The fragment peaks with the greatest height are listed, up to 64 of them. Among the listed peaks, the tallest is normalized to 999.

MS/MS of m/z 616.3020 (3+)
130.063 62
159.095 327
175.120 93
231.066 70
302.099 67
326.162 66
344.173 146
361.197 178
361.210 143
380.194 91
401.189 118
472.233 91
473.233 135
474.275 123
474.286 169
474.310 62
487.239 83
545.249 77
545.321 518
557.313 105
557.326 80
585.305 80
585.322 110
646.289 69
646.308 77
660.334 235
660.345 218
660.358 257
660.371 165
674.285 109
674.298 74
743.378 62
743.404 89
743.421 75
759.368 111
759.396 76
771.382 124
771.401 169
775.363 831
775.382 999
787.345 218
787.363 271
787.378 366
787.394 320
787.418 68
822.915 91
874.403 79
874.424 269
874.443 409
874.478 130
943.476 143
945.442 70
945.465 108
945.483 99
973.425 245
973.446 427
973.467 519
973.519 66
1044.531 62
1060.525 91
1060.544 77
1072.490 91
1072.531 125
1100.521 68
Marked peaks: 175.120 y(1); 302.099 int DDA; 344.173 y(2)-17; 361.197 y(2); 401.189 int WVD; 472.233 int WRE; 474.286 y(3); 487.239 b(7)^2; 545.249 b(4); 545.321 y(4); 585.322 int WREL; 646.289 a(5); 660.345 y(5); 674.285 b(5); 775.382 y(6); 787.378 b(6); 822.915 y(12)^2; 874.443 y(7); 945.465 a(7); 973.446 b(7); 1044.531 a(8); 1060.525 y(8); 1072.531 b(8)
Candidates:
* SDWRELWVDDAIWR | secure, 99%
Chemical formula: C85H119N23O24; Calculated mass: 1845.8798 Da; Share of listed intensity explained: 42%; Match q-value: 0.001; Source protein: Transmembrane protein 87A (TMEM87A, Q8NBN3); Observed mass: 1845.884 Da; Order not shown by the fragments: S1-D2, W3-R4

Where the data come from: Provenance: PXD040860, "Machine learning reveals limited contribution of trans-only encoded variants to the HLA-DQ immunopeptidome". Organism(s): Homo sapiens. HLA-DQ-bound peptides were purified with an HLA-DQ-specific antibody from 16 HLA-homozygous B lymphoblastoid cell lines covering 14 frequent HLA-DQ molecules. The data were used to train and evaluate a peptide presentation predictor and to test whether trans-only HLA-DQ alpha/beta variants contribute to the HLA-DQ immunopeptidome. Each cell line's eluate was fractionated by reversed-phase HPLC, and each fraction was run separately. Recorded for this sample: run type: fraction series; strain: IHW09004; material: HLA-homozygous B lymphoblastoid cells; medium: RPMI with 15% fetal bovine serum and sodium pyruvate; extract: HLA-DQ-bound peptides (SPVL3 antibody affinity eluate); fraction: RP-HPLC fraction 26. No digest: the peptides were measured without adding a protease. The spectra were recorded on TripleTOF 5600.